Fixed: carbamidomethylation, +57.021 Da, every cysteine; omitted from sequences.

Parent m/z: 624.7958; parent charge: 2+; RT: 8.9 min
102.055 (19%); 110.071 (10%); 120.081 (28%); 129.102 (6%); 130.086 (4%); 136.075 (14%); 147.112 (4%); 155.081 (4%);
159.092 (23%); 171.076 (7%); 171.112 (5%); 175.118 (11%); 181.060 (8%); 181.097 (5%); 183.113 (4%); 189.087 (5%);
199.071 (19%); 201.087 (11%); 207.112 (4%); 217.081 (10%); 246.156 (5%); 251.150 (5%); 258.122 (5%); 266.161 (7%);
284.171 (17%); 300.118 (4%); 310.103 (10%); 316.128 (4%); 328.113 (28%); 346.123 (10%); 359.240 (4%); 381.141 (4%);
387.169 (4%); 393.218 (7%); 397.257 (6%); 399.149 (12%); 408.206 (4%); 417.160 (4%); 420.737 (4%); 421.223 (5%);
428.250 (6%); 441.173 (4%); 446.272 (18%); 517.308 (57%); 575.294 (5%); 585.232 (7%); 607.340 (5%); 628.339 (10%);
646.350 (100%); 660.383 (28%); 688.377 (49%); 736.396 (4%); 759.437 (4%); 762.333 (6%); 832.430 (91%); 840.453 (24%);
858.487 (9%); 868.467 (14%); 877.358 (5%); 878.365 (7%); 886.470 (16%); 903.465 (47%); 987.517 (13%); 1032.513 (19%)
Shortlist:
- ESEAWEASLAR	almost certain, 99%
Mods: none | Theoretical neutral mass: 1247.5782 Da | Intensity explained: 58% | Backbone bonds with an ion: 9 of 10 | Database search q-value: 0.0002
Peaks accounted for: 102.055 = a1; 159.092 = imm(W); 175.118 = y1; 189.087 = a2; 199.071 = b2-H2O; 201.087 = EA internal; 217.081 = b2; 246.156 = y2; 258.122 = AW internal; 316.128 = WE internal; 328.113 = b3-H2O; 346.123 = b3; 359.240 = y3; 399.149 = b4-H2O; 408.206 = y7-NH3++; 417.160 = b4; 446.272 = y4; 517.308 = y5; 585.232 = b5-H2O; 628.339 = y6-H2O; 646.350 = y6; 832.430 = y7; 903.465 = y8; 1032.513 = y9
Likely co-fragmented peptide: YTRPGLPTFSQEVLHK [z=3] - 147.112 = y1; 284.171 = y2; 397.257 = y3; 575.294 = b5; 688.377 = b6; 840.453 = y7; 886.470 = b8; 987.517 = y8

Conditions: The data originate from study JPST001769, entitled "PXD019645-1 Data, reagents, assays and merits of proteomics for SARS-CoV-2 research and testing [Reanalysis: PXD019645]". For digestion, trypsin was used. For these measurements the instrument was Orbitrap Fusion Lumos.